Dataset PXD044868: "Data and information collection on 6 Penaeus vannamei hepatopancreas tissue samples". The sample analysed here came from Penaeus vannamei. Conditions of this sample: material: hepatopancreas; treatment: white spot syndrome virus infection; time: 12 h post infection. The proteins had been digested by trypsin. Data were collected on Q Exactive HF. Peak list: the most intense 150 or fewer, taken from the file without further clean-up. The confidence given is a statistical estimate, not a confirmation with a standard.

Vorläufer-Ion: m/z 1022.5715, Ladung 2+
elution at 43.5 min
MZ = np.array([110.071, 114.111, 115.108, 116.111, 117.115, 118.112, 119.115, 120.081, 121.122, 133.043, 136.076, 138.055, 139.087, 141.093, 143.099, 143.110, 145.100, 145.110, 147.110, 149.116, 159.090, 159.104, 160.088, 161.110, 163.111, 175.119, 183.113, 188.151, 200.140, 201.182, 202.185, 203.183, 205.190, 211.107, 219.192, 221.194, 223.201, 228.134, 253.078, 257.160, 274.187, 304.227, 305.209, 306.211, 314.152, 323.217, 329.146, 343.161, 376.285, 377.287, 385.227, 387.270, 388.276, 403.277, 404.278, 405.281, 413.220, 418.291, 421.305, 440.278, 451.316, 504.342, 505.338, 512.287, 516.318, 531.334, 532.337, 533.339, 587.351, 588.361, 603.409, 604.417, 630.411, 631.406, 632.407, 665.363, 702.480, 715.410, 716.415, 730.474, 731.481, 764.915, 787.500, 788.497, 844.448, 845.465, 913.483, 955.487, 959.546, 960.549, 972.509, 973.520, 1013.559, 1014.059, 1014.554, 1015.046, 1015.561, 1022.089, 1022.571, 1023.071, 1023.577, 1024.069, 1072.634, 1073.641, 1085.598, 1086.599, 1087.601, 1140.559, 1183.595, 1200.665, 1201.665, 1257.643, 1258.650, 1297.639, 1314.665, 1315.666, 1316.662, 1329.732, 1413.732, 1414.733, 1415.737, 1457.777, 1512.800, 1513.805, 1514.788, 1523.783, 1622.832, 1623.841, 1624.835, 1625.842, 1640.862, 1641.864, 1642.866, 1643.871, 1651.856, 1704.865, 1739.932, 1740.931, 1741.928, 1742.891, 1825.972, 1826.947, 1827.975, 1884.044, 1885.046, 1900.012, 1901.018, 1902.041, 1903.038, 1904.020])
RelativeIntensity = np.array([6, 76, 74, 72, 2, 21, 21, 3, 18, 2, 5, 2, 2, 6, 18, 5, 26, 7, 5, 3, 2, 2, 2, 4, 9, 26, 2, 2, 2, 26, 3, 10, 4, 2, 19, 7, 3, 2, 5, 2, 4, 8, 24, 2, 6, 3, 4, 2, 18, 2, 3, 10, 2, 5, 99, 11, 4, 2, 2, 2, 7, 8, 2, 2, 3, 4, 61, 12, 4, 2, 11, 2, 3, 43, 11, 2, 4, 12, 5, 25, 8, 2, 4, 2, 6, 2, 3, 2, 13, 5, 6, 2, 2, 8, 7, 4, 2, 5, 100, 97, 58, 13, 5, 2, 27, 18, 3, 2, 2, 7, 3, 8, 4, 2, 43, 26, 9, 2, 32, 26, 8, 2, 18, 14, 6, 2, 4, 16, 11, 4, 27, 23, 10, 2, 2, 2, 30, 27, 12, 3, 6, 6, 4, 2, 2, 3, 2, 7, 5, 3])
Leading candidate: [+304.2054]-VQVVGGDIQEQAEIVR, very high
Modified residues: an iTRAQ 8-plex tag on the N-terminus
Calculated monoisotopic mass: 2043.1267 Da
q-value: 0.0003
From protein: Methyltransferase type 11 domain-containing protein (C7M84_004148, A0A423TLA7)
Residues: 230-245
Measured neutral mass: 2043.128 Da
Order not shown by the fragments: G6-D7
Annotated peaks:
114.11	tag reporter
115.11	tag reporter
116.11	tag reporter
117.12	tag reporter
118.11	tag reporter
119.12	tag reporter
121.12	tag reporter
175.12	y1
200.14	int QV-CO
228.13	int QV
257.16	y2-NH3
274.19	y2
329.15	int EQA
343.16	int GGDI
376.29	a1
377.29	a1 isotope
387.27	y3
388.28	y3 isotope
404.28	b1
405.28	b1 isotope
504.34	a2
516.32	y4
532.34	b2
533.34	b2 isotope
587.35	y5
603.41	a3
604.42	a3 isotope
631.41	b3
632.41	b3 isotope
702.48	a4
715.41	y6
716.42	y6 isotope
730.47	b4
731.48	b4 isotope
787.50	b5
788.50	b5 isotope
844.45	y7
955.49	y8-NH3
959.55	b7
960.55	b7 isotope
972.51	y8
973.52	y8 isotope
1013.56	prec-H2O++
1014.06	prec-NH3++
1014.55	prec-NH3++ isotope
1022.57	prec++
1023.07	prec++ isotope
1023.58	prec++ 2nd isotope
1072.63	b8
1073.64	b8 isotope
1085.60	y9
1086.60	y9 isotope
1087.60	y9 2nd isotope
1183.60	y10-NH3
1257.64	y11
1258.65	y11 isotope
1297.64	y12-NH3
1314.67	y12
1315.67	y12 isotope
1316.66	y12 2nd isotope
1329.73	b10
1413.73	y13
1414.73	y13 isotope
1415.74	y13 2nd isotope
1457.78	b11
1512.80	y14
1513.81	y14 isotope
1622.83	y15-H2O
1623.84	y15-NH3
1624.84	y15-NH3 isotope
1625.84	y15-NH3 2nd isotope
1640.86	y15
1641.86	y15 isotope
1642.87	y15 2nd isotope
1643.87	y15 3rd isotope